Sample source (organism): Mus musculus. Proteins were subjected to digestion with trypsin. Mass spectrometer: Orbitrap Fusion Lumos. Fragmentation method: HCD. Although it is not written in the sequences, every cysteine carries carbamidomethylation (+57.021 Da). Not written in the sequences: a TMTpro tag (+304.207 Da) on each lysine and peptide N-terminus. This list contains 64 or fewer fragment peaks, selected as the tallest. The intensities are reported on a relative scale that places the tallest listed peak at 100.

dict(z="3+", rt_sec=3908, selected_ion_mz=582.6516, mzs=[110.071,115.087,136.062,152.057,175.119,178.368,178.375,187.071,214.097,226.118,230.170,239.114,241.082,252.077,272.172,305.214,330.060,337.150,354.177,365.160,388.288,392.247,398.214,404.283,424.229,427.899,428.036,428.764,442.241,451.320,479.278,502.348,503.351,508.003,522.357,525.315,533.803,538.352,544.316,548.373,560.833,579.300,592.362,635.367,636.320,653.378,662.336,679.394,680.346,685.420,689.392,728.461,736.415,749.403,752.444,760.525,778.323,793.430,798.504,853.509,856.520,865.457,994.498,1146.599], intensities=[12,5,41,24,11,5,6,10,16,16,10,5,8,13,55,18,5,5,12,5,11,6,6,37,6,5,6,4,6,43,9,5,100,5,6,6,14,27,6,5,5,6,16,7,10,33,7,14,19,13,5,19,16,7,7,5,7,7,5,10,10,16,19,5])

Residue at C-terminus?
Lysine, i.e. K.

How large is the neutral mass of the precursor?
Evaluating 3 × (m/z − 1.00728) gives 1744.933 Da.

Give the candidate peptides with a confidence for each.
SSLSGEEVDSK
Confidence: 0.99
Alternative assignments: none in contention

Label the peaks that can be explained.
305.214 (cleaved tag) | 392.247 (b1) | 451.320 (y1) | 479.278 (b2) | 538.352 (y2) | 592.362 (b3) | 635.367 (y3-H2O) | 653.378 (y3) | 679.394 (b4) | 736.415 (b5) | 752.444 (y4) | 865.457 (b6) | 994.498 (b7)

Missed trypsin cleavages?
The peptide contains none.

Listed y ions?
y1, y2, y3 and y4.

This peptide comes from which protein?
Cysteine--tRNA ligase, cytoplasmic (Cars1, Q9ER72), residues 255 to 265.

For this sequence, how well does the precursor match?
Calculated m/z: 582.6519; error: -0.6 ppm.